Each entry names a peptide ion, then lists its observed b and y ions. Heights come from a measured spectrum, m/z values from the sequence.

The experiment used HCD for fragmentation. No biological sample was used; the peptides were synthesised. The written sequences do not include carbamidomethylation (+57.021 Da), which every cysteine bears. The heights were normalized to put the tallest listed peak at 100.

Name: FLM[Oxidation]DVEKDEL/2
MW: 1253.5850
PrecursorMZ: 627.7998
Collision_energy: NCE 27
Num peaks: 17
132.102 19 y(1)+
261.160 34 b(2)+
408.195 13 b(3)+
497.724 40 y(8)++
504.266 18 y(4)+
523.222 11 b(4)+
554.266 20 y(9)++
562.252 24 b(9)++
622.291 10 b(5)+
633.309 28 y(5)+
732.377 17 y(6)+
751.333 7 b(6)+
847.404 47 y(7)+
879.428 2 b(7)+
994.455 100 b(8)+
1107.524 7 y(9)+
1123.498 25 b(9)+

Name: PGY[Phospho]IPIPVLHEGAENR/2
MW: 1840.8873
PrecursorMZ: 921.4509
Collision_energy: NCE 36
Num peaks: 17
155.081 13 b(2)+
175.119 7 y(1)+
289.162 9 y(2)+
398.111 100 b(3)+
463.228 2 y(8)++
511.195 48 b(4)+
546.263 14 y(5)+
561.289 11 y(10)++
608.248 15 b(5)+
675.306 9 y(6)+
721.332 11 b(6)+
812.365 13 y(7)+
925.449 12 y(8)+
1024.517 2 y(9)+
1121.570 84 y(10)+
1234.654 5 y(11)+
1331.707 69 y(12)+

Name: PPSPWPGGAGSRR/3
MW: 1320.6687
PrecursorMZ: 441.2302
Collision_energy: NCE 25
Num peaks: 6
282.145 4 b(3)+
379.207 16 y(8)++
520.773 40 y(10)++
564.289 36 y(11)++
565.277 4 b(5)+
612.815 100 y(12)++

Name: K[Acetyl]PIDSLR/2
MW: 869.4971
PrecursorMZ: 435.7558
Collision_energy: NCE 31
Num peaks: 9
175.119 7 y(1)+
268.166 6 b(2)+
350.703 35 y(6)++
375.235 21 y(3)+
381.250 8 b(3)+
490.262 31 y(4)+
496.277 2 b(4)+
603.346 36 y(5)+
700.399 100 y(6)+

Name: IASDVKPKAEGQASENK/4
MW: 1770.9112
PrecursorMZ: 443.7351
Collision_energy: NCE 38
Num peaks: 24
131.081 42 y(2)++
147.113 43 y(1)+
185.128 56 b(2)+
239.119 3 y(4)++
261.156 100 y(2)+
272.160 5 b(3)+
387.187 12 b(4)+
390.198 18 y(3)+
477.230 70 y(4)+
529.937 2 y(15)+++
531.265 16 y(10)++
548.267 59 y(5)+
553.616 4 y(16)+++
579.791 36 y(11)++
643.839 16 y(12)++
676.326 5 y(6)+
693.373 3 y(13)++
733.348 31 y(7)+
750.886 4 y(14)++
794.402 5 y(15)++
862.390 18 y(8)+
933.427 33 y(9)+
1061.522 8 y(10)+
1158.575 23 y(11)+

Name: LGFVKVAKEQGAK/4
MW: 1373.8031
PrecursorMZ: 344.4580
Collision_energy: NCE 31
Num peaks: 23
147.113 79 y(1)+
171.113 18 b(2)+
218.150 12 y(2)+
275.171 35 y(3)+
318.181 11 b(3)+
320.194 7 y(9)+++
330.687 19 y(6)++
353.217 18 y(10)+++
366.206 42 y(7)++
402.240 24 y(11)+++
403.230 50 y(4)+
410.240 7 b(12)+++
415.740 53 y(8)++
421.247 52 y(12)+++
479.788 100 y(9)++
529.322 66 y(10)++
532.273 64 y(5)+
545.345 2 b(5)+
602.856 2 y(11)++
660.367 39 y(6)+
731.405 82 y(7)+
830.473 70 y(8)+
958.568 4 y(9)+

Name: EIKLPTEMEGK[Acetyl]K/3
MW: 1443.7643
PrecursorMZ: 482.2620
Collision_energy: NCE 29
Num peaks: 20
147.113 26 y(1)+
159.113 30 y(2)++
243.134 12 b(2)+
317.218 31 y(2)+
317.665 18 y(5)++
371.229 4 b(3)+
374.240 90 y(3)+
481.237 14 y(8)++
484.313 9 b(4)+
503.282 100 y(4)+
537.779 1 y(9)++
581.366 3 b(5)+
601.826 12 y(10)++
634.323 92 y(5)+
658.368 1 y(11)++
682.413 1 b(6)+
763.365 33 y(6)+
811.456 4 b(7)+
864.413 7 y(7)+
961.466 10 y(8)+

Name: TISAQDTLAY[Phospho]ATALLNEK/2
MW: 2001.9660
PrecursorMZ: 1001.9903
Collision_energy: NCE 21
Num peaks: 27
147.113 3 y(1)+
215.139 5 b(2)+
276.155 4 y(2)+
302.171 4 b(3)+
390.198 27 y(3)+
501.267 14 b(5)+
503.282 57 y(4)+
616.294 14 b(6)+
687.404 32 y(6)+
717.341 13 b(7)+
788.451 24 y(7)+
815.890 16 y(14)++
830.425 10 b(8)+
851.408 22 y(15)++
859.488 34 y(8)+
894.924 100 y(16)++
901.463 13 b(9)+
1102.518 51 y(9)+
1144.492 19 b(10)+
1173.555 73 y(10)+
1215.529 5 b(11)+
1286.639 37 y(11)+
1316.577 11 b(12)+
1387.687 32 y(12)+
1500.698 14 b(14)+
1502.714 29 y(13)+
1613.782 18 b(15)+

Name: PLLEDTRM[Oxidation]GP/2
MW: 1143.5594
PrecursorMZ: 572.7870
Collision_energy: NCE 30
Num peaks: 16
116.071 11 y(1)+
173.092 7 y(2)+
211.144 57 b(2)+
324.228 18 b(3)+
453.271 8 b(4)+
467.719 9 y(8)++
486.745 5 b(8)++
515.255 5 b(9)++
524.261 9 y(9)++
568.298 12 b(5)+
577.276 21 y(5)+
692.303 24 y(6)+
821.346 37 y(7)+
825.446 6 b(7)+
934.430 100 y(8)+
1047.514 13 y(9)+

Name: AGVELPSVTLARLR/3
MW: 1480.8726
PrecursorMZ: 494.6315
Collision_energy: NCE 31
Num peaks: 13
129.066 3 b(2)+
175.119 2 y(1)+
228.134 7 b(3)+
357.177 6 b(4)+
458.290 3 y(8)++
470.261 1 b(5)+
506.817 100 y(9)++
563.359 46 y(10)++
627.880 84 y(11)++
677.414 9 y(12)++
705.925 15 y(13)++
729.473 1 y(6)+
1012.626 2 y(9)+

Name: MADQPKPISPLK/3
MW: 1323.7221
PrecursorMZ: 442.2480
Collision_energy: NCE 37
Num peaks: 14
147.113 55 y(1)+
203.085 15 b(2)+
260.197 17 y(2)+
318.112 11 b(3)+
327.713 7 y(6)++
357.250 70 y(3)+
440.287 4 y(8)++
444.282 46 y(4)+
446.170 4 b(4)+
557.366 8 y(5)+
597.348 6 y(11)++
654.419 100 y(6)+
782.513 11 y(7)+
879.566 31 y(8)+

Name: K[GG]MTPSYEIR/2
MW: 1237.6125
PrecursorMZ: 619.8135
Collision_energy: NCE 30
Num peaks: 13
175.119 6 y(1)+
288.203 13 y(2)+
374.186 25 b(2)+
382.701 2 y(6)++
417.246 3 y(3)+
433.224 3 y(7)++
475.233 35 b(3)+
580.309 3 y(4)+
667.341 6 y(5)+
764.394 100 y(6)+
865.441 90 y(7)+
951.424 2 b(7)+
996.482 26 y(8)+

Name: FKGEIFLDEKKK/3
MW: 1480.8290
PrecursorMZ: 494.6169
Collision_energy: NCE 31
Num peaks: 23
147.113 27 y(1)+
202.155 2 y(3)++
266.676 7 y(4)++
275.208 13 y(2)+
276.171 16 b(2)+
324.190 6 y(5)++
333.192 2 b(3)+
361.697 2 b(6)++
380.732 12 y(6)++
403.303 9 y(3)+
454.266 14 y(7)++
462.235 9 b(4)+
510.808 16 y(8)++
532.345 14 y(4)+
575.319 30 b(5)+
603.840 100 y(10)++
647.372 52 y(5)+
667.888 32 y(11)++
722.387 23 b(6)+
760.456 30 y(6)+
907.525 19 y(7)+
950.498 4 b(8)+
1020.609 3 y(8)+